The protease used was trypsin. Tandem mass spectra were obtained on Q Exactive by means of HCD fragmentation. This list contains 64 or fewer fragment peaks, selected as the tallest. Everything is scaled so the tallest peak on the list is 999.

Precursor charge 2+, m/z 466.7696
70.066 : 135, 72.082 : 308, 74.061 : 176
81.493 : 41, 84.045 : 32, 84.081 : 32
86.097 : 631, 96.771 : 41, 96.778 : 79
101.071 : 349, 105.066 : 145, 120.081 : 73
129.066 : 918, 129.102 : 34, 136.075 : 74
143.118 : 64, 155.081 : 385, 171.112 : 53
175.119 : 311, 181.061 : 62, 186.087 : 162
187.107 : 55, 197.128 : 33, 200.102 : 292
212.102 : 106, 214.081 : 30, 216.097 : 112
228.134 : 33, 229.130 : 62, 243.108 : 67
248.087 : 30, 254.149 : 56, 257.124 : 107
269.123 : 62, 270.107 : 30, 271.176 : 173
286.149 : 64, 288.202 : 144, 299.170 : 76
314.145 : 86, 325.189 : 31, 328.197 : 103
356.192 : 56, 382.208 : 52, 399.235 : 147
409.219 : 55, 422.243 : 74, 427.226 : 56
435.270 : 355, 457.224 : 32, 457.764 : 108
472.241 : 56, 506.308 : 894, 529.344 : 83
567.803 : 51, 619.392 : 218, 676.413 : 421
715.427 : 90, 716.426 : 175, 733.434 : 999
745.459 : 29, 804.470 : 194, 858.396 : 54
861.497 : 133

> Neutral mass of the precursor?
The m/z less the proton mass (1.00728), all multiplied by 2, is 931.525 Da.

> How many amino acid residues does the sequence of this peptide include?
10 amino acid residues.

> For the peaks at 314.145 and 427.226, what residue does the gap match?
The observed gap, 113.081, agrees with the residue mass of leucine or isoleucine (L/I), 113.084.

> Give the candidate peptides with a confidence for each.
AGAGGLAFIR - 99%

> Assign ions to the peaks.
y7 733.43
b2 129.07
y4 506.31
Imm-L/I 86.10
y6 676.41
y3 435.27
a2 101.07
y1 175.12
b3 200.10
y5 619.39
y8 804.47
y2-NH3 271.18
internal GAG 186.09
a6 399.24
y2 288.20
y9 861.50
parent-H2O++ 457.76
b4 257.12
b5 314.15
internal AGGL 299.17
Imm-F 120.08
internal GAGG 243.11
a5 286.15
internal GL-CO 143.12
a4 229.13
b6 427.23
b6-H2O 409.22
internal GL 171.11
internal GGL 228.13

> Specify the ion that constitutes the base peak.
The m/z 733.434 peak is y7, meaning the last 7 residues (GGLAFIR), charge 1+.

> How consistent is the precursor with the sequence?
The error is +0.7 ppm, given a calculated m/z of 466.7693.

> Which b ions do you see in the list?
b2, b3, b4, b5 and b6.

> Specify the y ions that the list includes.
y1, y2, y3, y4, y5, y6, y7, y8 and y9.